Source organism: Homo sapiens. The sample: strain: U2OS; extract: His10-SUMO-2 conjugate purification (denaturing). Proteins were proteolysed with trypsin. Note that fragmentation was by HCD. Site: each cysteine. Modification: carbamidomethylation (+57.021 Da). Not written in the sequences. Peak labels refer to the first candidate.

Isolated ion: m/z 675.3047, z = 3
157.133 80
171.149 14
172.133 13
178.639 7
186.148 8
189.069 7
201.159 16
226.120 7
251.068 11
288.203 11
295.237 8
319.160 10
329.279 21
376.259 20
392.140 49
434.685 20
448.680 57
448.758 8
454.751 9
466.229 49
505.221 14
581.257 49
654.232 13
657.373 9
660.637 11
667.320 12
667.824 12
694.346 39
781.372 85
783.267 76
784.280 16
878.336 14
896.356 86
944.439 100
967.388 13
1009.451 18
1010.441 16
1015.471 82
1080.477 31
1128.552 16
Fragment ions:
mz,ion
319.160,y3
466.229,y4
581.257,y5
694.346,y6
781.372,y7
944.439,y8
1015.471,y9
1128.552,y10
654.232,b6
783.267,b7
392.140,b7^2
896.356,b8
448.680,b8^2
1009.451,b9
505.221,b9^2
1080.477,b10
878.336,b8-H2O
Shortlist:
* PCDHGSEILAYSIDFGDK: 99%
Formula: C88H130N22O31S | Calculated mass: 2022.8993 Da | Intensity explained: 69% | Protein match: Fibronectin type-III domain-containing protein 3A (FNDC3A, Q9Y2H6)